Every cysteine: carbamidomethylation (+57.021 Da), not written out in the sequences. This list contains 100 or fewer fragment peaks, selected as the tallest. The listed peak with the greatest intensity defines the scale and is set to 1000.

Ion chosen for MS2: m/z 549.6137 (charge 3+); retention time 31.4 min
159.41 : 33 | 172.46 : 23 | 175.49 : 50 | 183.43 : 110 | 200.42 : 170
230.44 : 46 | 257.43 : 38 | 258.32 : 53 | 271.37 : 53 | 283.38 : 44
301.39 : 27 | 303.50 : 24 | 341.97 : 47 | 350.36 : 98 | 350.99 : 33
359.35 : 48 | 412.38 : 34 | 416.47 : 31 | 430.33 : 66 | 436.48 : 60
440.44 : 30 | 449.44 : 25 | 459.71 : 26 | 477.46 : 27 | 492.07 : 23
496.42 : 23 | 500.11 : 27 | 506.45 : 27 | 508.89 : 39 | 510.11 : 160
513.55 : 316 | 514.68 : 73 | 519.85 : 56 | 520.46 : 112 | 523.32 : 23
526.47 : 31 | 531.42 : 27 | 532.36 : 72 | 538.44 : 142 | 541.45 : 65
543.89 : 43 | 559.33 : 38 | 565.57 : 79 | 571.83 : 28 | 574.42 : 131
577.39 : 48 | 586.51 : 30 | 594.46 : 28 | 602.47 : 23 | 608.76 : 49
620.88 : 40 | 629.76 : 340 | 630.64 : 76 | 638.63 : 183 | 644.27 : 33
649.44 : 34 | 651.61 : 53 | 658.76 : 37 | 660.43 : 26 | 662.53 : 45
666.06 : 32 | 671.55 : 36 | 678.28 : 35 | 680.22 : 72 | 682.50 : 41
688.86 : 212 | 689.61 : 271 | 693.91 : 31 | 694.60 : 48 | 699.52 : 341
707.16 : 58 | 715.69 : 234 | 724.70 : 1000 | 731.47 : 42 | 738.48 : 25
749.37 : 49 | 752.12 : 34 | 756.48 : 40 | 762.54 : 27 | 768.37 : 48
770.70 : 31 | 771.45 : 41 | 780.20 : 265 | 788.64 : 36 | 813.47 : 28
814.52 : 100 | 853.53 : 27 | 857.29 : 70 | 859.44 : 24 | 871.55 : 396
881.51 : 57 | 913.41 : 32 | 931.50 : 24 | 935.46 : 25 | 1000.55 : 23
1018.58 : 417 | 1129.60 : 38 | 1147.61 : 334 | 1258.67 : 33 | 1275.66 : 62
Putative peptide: AQATQEFGDWPLKR
Chance of being right: 0.99
Other possibilities: none in contention
Modified residues: none; Intensity explained: 52%; Bond coverage: 9 of 13; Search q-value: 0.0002; Order taken from the database: A1-Q2, P11-R14
Ions assigned: y5++ (350.36); y4-NH3 (496.42); y8++ (510.11); y4 (513.55); y4 isotope (514.68); y9++ (574.42); y10++ (638.63); y5-NH3 (682.50); y11++ (688.86); y5 (699.52); y12-H2O++ (715.69); y12++ (724.70); y13-NH3++ (780.20); y6 (814.52); y7 (871.55); y8 (1018.58); y9 (1147.61); y10 (1275.66)

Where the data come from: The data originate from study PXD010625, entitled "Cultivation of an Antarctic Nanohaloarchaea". Digestion enzyme: trypsin. Instrument | Orbitrap Fusion Lumos. MS2 resolution: low (0.5 m/z tolerance).